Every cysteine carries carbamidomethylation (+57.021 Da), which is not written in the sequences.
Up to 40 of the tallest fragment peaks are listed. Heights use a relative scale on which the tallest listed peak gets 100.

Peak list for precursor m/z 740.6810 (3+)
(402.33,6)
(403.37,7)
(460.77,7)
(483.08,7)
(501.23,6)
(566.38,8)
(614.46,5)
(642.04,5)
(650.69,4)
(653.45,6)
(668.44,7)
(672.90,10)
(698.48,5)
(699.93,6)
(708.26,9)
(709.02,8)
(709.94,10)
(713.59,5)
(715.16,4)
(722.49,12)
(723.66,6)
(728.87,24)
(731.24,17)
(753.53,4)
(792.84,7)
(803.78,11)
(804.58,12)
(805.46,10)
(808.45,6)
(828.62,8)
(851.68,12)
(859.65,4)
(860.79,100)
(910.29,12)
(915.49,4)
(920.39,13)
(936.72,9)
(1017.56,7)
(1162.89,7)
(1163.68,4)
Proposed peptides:
#1 DANTVLTSIHTFDPAAGCDSK - confident
Matched intensity: 61%
Source protein: Glucoamylase (M408DRAFT_328496, A0A0C2WVD7)
Protein positions: 335-355
Protein's organism: Serendipita vermifera
Neutral mass: 2219.021 Da
Residues the ladder does not order: D1-A2, N3-T4, H10-F12, G17-C18, D19-K21
Peak annotations: 402.33 = b4 | 403.37 = y8²⁺ | 460.77 = y9²⁺ | 501.23 = b5 | 566.38 = y5 | 614.46 = b6 | 653.45 = y12²⁺ | 672.90 = y19-H2O³⁺ | 698.48 = b7-NH3 | 708.26 = y7 | 709.94 = y13²⁺ | 753.53 = y14²⁺ | 803.78 = y15²⁺ | 851.68 = y16-H2O²⁺ | 860.79 = y16²⁺ | 910.29 = y17²⁺ | 915.49 = b9 | 920.39 = y9 | 936.72 = b18²⁺ | 1017.56 = y19²⁺

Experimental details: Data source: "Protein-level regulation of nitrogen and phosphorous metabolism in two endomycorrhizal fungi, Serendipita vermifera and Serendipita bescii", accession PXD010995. Taxon: Serendipita vermifera MAFF 305830. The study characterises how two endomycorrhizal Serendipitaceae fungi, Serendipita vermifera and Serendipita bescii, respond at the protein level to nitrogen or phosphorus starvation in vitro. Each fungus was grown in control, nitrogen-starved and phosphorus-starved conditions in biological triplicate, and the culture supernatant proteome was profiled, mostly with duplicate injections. The sample: method: 2D LC-MS/MS, LTQ Orbitrap. enzyme=trypsin. The fragment scans are low resolution (about ±0.5 m/z).